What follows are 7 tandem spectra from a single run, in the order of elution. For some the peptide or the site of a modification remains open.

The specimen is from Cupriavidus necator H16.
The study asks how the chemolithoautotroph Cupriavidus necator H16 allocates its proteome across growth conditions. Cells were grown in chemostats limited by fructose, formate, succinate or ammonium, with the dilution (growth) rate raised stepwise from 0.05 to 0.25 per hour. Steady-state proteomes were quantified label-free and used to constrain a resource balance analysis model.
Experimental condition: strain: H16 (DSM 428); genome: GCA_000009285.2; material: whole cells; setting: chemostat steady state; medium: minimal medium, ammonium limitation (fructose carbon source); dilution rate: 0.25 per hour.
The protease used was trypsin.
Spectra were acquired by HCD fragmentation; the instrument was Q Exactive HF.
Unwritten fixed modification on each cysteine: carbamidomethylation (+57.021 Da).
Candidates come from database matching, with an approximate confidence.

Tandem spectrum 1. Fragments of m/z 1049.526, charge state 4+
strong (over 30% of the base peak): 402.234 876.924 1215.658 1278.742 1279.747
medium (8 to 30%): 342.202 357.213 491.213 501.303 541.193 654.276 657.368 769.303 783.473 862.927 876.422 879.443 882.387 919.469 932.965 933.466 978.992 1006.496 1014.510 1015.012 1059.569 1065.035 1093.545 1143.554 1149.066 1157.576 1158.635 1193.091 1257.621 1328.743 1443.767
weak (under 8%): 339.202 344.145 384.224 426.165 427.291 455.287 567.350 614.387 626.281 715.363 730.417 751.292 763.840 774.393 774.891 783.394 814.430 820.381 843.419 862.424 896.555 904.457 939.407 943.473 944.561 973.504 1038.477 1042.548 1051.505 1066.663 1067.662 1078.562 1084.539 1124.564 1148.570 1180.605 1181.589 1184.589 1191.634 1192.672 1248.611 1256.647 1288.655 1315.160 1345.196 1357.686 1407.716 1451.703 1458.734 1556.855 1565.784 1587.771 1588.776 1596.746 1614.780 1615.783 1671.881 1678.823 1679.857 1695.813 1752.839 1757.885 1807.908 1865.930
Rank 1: DKIPLYGSGFLTDGTLEAQGTAAQGLETTLHYADGLTNPR at M+3, firm
Monoisotopic mass: 4191.0760 Da | Matched intensity: 26% | Order not shown by the fragments: D1-I3, P4-L5, G7-F10, T12-D13, G14-T15, G25-L26, Y32-D34, G35-R40
Fragment assignments: 657.368 y6 | 1006.496 y9 | 1143.554 y10 | 1256.647 y11 | 1357.686 y12 | 1458.734 y13 | 1587.771 y14 | 1757.885 y16 | 879.443 y16^2+ | 943.473 y17^2+ | 978.992 y18^2+ | 1014.510 y19^2+ | 1065.035 y20^2+ | 1093.545 y21^2+ | 1157.576 y22^2+ | 1193.091 y23^2+ | 1257.621 y24^2+ | 357.213 b3 | 567.350 b5 | 730.417 b6 | 1078.562 b10 | 1191.634 b11 | 1407.716 b13 | 1565.784 b15 | 783.394 b15^2+ | 1807.908 b17 | 904.457 b17^2+ | 1084.539 y21-18^2+ | 1148.570 y22-18^2+ | 1149.066 y22-17^2+ | 1184.589 y23-17^2+ | 1248.611 y24-18^2+ | 339.202 b3-18 | 774.393 b15-18^2+ | 774.891 b15-18^2+ isotope | 1015.012 y19^2+ isotope | 1588.776 y14 isotope

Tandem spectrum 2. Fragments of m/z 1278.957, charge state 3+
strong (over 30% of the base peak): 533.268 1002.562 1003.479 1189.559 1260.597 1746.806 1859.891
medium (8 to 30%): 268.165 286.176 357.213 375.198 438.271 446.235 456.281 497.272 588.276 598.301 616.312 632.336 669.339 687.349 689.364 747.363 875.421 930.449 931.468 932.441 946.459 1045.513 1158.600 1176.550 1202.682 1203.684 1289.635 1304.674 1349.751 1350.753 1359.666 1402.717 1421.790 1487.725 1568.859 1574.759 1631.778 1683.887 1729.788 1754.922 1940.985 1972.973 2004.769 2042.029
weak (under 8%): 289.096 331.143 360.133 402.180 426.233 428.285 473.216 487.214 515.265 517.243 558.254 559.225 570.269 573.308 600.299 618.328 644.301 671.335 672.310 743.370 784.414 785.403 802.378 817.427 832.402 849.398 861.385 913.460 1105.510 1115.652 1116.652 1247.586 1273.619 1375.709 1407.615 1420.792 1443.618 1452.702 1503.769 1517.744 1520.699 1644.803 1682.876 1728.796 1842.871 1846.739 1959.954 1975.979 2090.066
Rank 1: ATLAVCAPFPYLAQCQALLN[Deamidated]GSQVAWGAQDVSAEAR, good
Monoisotopic mass: 3833.8505 Da | Matched intensity: 68% | Order not shown by the fragments: A1-L3, P8-F9, P10-L12, C15-A17, E34-R36
Fragment assignments: 375.198 y3 | 446.235 y4 | 533.268 y5 | 632.336 y6 | 747.363 y7 | 875.421 y8 | 946.459 y9 | 1003.479 y10 | 1189.559 y11 | 1260.597 y12 | 1359.666 y13 | 1487.725 y14 | 1574.759 y15 | 1631.778 y16 | 1746.806 y17 | 1859.891 y18 | 930.449 y18^2+ | 1972.973 y19 | 1452.702 y27^2+ | 286.176 b3 | 357.213 b4 | 456.281 b5 | 616.312 b6 | 687.349 b7 | 931.468 b9 | 1304.674 b12 | 1375.709 b13 | 1503.769 b14 | 1975.979 b18 | 671.335 y13-18^2+ | 1728.796 y17-18 | 1729.788 y17-17 | 1842.871 y18-17 | 268.165 b3-18 | 438.271 b5-18 | 598.301 b6-18 | 669.339 b7-18 | 913.460 b9-18 | 428.285 a5 | 289.096 internal-QC | 331.143 internal-AVC | 360.133 internal-AQC | 402.180 internal-AVCA | 473.216 internal-LAQC | 618.328 internal-PFPYL | 689.364 internal-PFPYLA

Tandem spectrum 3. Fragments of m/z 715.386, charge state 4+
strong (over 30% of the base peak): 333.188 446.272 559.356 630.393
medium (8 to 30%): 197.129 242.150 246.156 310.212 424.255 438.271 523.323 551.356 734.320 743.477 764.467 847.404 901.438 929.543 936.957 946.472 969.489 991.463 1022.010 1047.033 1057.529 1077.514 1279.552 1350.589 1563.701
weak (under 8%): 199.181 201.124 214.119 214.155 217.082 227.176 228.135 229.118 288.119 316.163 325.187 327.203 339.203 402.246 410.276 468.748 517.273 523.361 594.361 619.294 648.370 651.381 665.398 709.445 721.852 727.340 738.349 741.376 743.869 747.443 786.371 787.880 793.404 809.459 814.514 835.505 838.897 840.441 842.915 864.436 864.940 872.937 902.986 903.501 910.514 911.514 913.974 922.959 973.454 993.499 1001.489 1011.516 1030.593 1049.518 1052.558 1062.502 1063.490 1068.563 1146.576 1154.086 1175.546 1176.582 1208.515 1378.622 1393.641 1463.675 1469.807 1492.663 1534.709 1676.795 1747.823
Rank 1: AGLPVINVAGCPTHPGWVTDALALLSAR at M+2, firm
Monoisotopic mass: 2855.5116 Da | Matched intensity: 66% | Order not shown by the fragments: A1-L3, G10-C11, P12-H14, P15-W17, A27-R28
Fragment assignments: 246.156 y2 | 333.188 y3 | 446.272 y4 | 559.356 y5 | 630.393 y6 | 743.477 y7 | 814.514 y8 | 929.543 y9 | 1030.593 y10 | 1469.807 y14 | 902.986 y17^2+ | 1011.516 y19^2+ | 1047.033 y20^2+ | 242.150 b3 | 339.203 b4 | 438.271 b5 | 551.356 b6 | 665.398 b7 | 764.467 b8 | 835.505 b9 | 1052.558 b11 | 864.436 b17^2+ | 913.974 b18^2+ | 1022.010 b20^2+ | 1057.529 b21^2+ | 316.163 y3-17 | 648.370 b7-17 | 747.443 b8-17 | 214.155 a3 | 410.276 a5 | 523.361 a6 | 197.129 internal-PV | 199.181 internal-LL-28 | 201.124 internal-VT | 214.119 internal-NV | 217.082 internal-TD | 227.176 internal-LL | 228.135 internal-IN | 288.119 internal-TDA | 310.212 internal-LPV | 327.203 internal-VIN | 424.255 internal-PVIN | 523.323 internal-PVINV | 594.361 internal-PVINVA | 864.940 b17^2+ isotope

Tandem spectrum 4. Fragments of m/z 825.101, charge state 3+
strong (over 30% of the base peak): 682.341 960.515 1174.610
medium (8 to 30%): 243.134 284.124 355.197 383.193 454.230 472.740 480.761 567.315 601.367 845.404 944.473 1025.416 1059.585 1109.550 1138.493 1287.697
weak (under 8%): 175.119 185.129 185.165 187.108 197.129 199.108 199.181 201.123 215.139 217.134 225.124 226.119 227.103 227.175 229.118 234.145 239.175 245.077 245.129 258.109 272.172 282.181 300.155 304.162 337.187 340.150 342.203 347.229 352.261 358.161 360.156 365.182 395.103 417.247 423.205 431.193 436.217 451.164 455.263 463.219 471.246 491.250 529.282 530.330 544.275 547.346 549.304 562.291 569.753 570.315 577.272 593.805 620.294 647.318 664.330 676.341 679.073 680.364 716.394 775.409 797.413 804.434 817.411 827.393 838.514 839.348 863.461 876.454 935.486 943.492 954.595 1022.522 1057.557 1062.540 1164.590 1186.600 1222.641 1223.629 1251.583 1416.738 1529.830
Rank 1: [Delta:H(2)C(2)]-EAGVAIDYVLEIDVPFDAIIER, good
Monoisotopic mass: 2472.2788 Da | Matched intensity: 78% | Order not shown by the fragments: E1-A2
Fragment assignments: 175.119 y1 | 304.162 y2 | 417.247 y3 | 530.330 y4 | 601.367 y5 | 716.394 y6 | 863.461 y7 | 960.515 y8 | 480.761 y8^2+ | 1059.585 y9 | 1174.610 y10 | 1287.697 y11 | 1416.738 y12 | 1529.830 y13 | 227.103 b2 | 284.124 b3 | 383.193 b4 | 454.230 b5 | 567.315 b6 | 682.341 b7 | 845.404 b8 | 944.473 b9 | 1057.557 b10 | 1186.600 b11 | 943.492 y8-17 | 365.182 b4-18 | 436.217 b5-18 | 549.304 b6-18 | 664.330 b7-18 | 827.393 b8-18 | 199.108 a2 | 355.197 a4 | 817.411 a8 | 185.129 internal-AI | 197.129 internal-VP | 199.181 internal-II-28 | 201.123 internal-ID-28 | 215.139 internal-LE-28 | 217.134 internal-PF-28 | 225.124 internal-LE-18 | 227.175 internal-II | 229.118 internal-ID | 243.134 internal-LE | 245.129 internal-PF | 300.155 internal-AID | 340.150 internal-EID-18 | 342.203 internal-VLE | 358.161 internal-EID | 360.156 internal-PFD | 431.193 internal-PFDA | 463.219 internal-AIDY | 471.246 internal-LEID | 491.250 internal-IDYV | 544.275 internal-PFDAI

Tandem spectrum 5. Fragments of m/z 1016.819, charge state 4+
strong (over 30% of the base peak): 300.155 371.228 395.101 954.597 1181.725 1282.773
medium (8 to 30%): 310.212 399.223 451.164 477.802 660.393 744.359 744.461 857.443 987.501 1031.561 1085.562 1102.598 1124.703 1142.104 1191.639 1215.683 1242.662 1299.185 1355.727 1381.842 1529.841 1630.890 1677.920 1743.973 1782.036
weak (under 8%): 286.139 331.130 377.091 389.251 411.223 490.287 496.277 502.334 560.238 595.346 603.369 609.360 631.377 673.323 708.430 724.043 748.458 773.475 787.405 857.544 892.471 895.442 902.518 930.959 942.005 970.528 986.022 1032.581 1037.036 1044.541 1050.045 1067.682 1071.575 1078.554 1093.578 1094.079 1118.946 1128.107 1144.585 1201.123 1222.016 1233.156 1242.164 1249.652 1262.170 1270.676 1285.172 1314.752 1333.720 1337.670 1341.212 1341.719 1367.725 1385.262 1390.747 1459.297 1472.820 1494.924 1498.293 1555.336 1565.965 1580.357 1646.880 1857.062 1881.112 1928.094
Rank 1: LADVPVIPVLEFHSVDEALHVSEALVTGGLPLLEITLR at M+2, firm
Monoisotopic mass: 4061.2453 Da | Matched intensity: 55% | Order not shown by the fragments: L1-D3, P8-F12, H13-H20, S22-E23, T36-R38
Fragment assignments: 389.251 y3 | 502.334 y4 | 631.377 y5 | 744.461 y6 | 857.544 y7 | 954.597 y8 | 477.802 y8^2+ | 1067.682 y9 | 1124.703 y10 | 1181.725 y11 | 1282.773 y12 | 1381.842 y13 | 1494.924 y14 | 1565.965 y15 | 1782.036 y17 | 1881.112 y18 | 1385.262 y26^2+ | 1677.920 y31^2+ | 1118.946 y31^3+ | 1222.016 y34^3+ | 300.155 b3 | 399.223 b4 | 496.277 b5 | 595.346 b6 | 708.430 b7 | 1341.212 b25^2+ | 1390.747 b26^2+ | 1498.293 b29^2+ | 371.228 a4 | 286.139 internal-ADV | 310.212 internal-PVI | 411.223 internal-DVPV | 1341.719 b25^2+ isotope

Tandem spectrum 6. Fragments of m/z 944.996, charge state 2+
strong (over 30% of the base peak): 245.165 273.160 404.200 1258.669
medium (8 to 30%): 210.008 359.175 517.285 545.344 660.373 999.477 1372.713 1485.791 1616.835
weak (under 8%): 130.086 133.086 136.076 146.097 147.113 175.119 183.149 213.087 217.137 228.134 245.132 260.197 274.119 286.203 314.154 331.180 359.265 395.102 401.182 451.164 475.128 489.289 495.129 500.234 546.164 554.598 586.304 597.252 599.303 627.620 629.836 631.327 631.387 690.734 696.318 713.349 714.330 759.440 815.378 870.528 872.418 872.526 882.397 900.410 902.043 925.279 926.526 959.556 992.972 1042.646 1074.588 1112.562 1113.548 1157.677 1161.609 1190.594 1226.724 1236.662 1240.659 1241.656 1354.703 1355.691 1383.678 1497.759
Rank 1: [Delta:H(2)C(2)]-FVMLNPSDSIVDWVLK, good
Monoisotopic mass: 1887.9805 Da | Matched intensity: 83% | Order not shown by the fragments: F1-V2
Fragment assignments: 147.113 y1 | 260.197 y2 | 359.265 y3 | 545.344 y4 | 660.373 y5 | 759.440 y6 | 872.526 y7 | 959.556 y8 | 1074.588 y9 | 1161.609 y10 | 1258.669 y11 | 629.836 y11^2+ | 1372.713 y12 | 1485.791 y13 | 1616.835 y14 | 273.160 b2 | 404.200 b3 | 517.285 b4 | 631.327 b5 | 130.086 y1-17 | 1240.659 y11-18 | 1354.703 y12-18 | 1355.691 y12-17 | 146.097 a1 | 245.165 a2 | 489.289 a4 | 217.137 internal-ML-28 | 228.134 internal-LN | 245.132 internal-ML | 359.175 internal-MLN | 401.182 internal-VDW | 500.234 internal-PSDSI | 599.303 internal-PSDSIV | 1241.656 y11-18 isotope

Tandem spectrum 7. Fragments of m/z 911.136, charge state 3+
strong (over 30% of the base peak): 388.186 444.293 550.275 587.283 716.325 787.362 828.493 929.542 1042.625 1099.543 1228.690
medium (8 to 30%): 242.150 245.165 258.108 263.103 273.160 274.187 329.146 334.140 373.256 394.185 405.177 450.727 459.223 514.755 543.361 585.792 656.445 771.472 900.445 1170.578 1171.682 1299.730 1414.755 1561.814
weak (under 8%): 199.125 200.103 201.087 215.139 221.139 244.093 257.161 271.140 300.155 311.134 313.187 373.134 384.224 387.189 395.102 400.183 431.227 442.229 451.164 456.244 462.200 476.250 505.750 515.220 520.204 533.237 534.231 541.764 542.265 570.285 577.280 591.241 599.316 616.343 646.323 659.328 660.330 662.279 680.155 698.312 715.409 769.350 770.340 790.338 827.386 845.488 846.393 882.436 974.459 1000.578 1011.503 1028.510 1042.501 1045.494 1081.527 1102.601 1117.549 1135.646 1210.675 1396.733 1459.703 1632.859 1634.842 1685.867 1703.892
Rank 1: [Delta:H(2)C(2)]-VFDAQEALQAAFDAGELTGDLVAVVR, fair
Fragment assignments: 274.187 y2 | 373.256 y3 | 444.293 y4 | 543.361 y5 | 656.445 y6 | 771.472 y7 | 828.493 y8 | 929.542 y9 | 1042.625 y10 | 1228.690 y12 | 1299.730 y13 | 1414.755 y14 | 1561.814 y15 | 1632.859 y16 | 1703.892 y17 | 273.160 b2 | 388.186 b3 | 459.223 b4 | 587.283 b5 | 716.325 b6 | 787.362 b7 | 900.445 b8 | 1028.510 b9 | 1099.543 b10 | 1170.578 b11 | 257.161 y2-17 | 1210.675 y12-18 | 1396.733 y14-18 | 698.312 b6-18 | 769.350 b7-18 | 770.340 b7-17 | 882.436 b8-18 | 1081.527 b10-18 | 245.165 a2 | 431.227 a4 | 200.103 internal-AQ | 201.087 internal-EA | 215.139 internal-LT | 242.150 internal-LQ | 244.093 internal-DAG | 258.108 internal-QE | 263.103 internal-FD | 271.140 internal-QAA | 300.155 internal-GEL | 311.134 internal-AQE-18 | 313.187 internal-ALQ | 329.146 internal-AQE | 334.140 internal-FDA | 373.134 internal-DAGE | 384.224 internal-ALQA | 387.189 internal-LTGD | 400.183 internal-AQEA | 405.177 internal-AAFD | 442.229 internal-QEAL | 462.200 internal-FDAQ